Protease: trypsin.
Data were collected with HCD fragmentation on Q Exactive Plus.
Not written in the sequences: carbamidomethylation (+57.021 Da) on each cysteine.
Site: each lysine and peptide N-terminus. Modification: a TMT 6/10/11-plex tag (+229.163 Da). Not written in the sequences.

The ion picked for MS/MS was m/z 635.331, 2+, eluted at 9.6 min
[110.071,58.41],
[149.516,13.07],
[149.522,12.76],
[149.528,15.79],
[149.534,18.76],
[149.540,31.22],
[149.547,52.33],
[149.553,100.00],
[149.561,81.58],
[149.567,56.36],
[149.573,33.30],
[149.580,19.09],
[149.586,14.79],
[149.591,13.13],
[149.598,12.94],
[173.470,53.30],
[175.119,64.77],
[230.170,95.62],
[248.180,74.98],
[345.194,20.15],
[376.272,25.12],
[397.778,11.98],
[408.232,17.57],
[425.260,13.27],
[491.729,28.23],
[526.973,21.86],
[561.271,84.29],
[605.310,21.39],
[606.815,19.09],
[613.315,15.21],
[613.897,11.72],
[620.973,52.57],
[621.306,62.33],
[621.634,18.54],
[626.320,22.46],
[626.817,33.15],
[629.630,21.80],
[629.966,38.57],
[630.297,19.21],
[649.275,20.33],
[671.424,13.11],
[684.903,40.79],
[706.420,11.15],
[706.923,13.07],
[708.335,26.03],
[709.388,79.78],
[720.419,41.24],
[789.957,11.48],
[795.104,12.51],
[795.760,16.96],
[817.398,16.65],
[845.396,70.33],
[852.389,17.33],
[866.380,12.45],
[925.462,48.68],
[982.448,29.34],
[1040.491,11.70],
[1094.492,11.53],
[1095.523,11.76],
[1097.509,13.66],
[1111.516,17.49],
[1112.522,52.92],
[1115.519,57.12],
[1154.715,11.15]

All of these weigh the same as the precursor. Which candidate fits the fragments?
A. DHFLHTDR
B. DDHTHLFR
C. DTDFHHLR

Chosen: C (DTDFHHLR). Count of matched b and y ions: 4 for A, 4 for B and 11 for C.

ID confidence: 98%
Peak assignments:
H immonium	110.07
y1	175.12
intact tag	230.17
b1	345.19
y3-NH3	408.23
y3	425.26
b6^2	491.73
b3	561.27
prec-H2O^2	626.32
prec-NH3^2	626.82
b4	708.34
y5	709.39
a5	817.40
b5	845.40
y7	925.46
b6	982.45
b7	1095.52